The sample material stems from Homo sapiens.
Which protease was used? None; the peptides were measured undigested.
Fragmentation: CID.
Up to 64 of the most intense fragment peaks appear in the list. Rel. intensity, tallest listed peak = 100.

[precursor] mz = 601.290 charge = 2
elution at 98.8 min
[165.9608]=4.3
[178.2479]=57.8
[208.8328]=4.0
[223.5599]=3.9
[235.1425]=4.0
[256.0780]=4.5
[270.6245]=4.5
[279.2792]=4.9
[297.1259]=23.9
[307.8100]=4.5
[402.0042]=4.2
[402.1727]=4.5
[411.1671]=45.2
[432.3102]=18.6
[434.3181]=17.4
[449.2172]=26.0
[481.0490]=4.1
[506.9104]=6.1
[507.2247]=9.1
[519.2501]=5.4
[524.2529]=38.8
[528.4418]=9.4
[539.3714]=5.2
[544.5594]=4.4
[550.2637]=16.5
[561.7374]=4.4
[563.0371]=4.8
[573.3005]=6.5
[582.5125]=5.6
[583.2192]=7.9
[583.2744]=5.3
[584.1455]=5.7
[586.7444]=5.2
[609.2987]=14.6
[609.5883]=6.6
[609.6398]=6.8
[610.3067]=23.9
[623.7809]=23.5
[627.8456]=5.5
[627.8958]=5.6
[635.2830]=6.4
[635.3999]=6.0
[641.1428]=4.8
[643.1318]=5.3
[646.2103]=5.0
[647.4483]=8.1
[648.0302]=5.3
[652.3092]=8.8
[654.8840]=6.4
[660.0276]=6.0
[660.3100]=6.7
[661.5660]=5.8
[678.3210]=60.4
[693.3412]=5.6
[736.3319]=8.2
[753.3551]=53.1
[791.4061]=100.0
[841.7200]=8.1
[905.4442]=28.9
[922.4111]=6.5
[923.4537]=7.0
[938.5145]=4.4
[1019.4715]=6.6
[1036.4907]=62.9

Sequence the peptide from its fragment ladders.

Given a precursor m/z of 601.290 and a charge of 2+, the neutral mass equals 1200.565 Da.

With water plus a proton (19.018) as the starting point, the y ladder from the C-terminus reads:
y2 297.1259: +278.1081 = perhaps D + Y, or F + M (order unknown)
y3 411.1671: +114.0412 = N
y4 524.2529: +113.0858 = L/I
y5 652.3092: +128.0563 = Q
y6 753.3551: +101.0459 = T
Delta (MH+ - last y): 448.22 = an unassigned stretch

b fragments, read from the N-terminus, starting with one proton (1.007):
b? 449.2172: +448.2099 = an unassigned stretch
b? 550.2637: +101.0465 = T
b? 678.3210: +128.0573 = Q
b? 791.4061: +113.0851 = L/I
b? 905.4442: +114.0381 = N
b? 1036.4907: +131.0465 = M
Difference between MH+ less water and the last b ion: 147.07 = F

That gives [gap 448.2099]TQLNMF; these steps do not settle the rest. L = Leu or Ile.

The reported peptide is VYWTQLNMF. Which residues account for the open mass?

448.2099 Da is VYW, whose residues add up to 448.211.
Its calculated mass is 1200.564 Da, and the precursor gives 1200.565.

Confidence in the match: firm
Annotated peaks:
a2	235.14
y2	297.13
y3	411.17
b3	449.22
y4-NH3	507.22
y4	524.25
b4	550.26
y5-NH3	635.28
y5	652.31
b5-H2O	660.31
b5	678.32
y6-NH3	736.33
y6	753.36
b6	791.41
b7	905.44
y7-NH3	922.41
b8-NH3	1019.47
b8	1036.49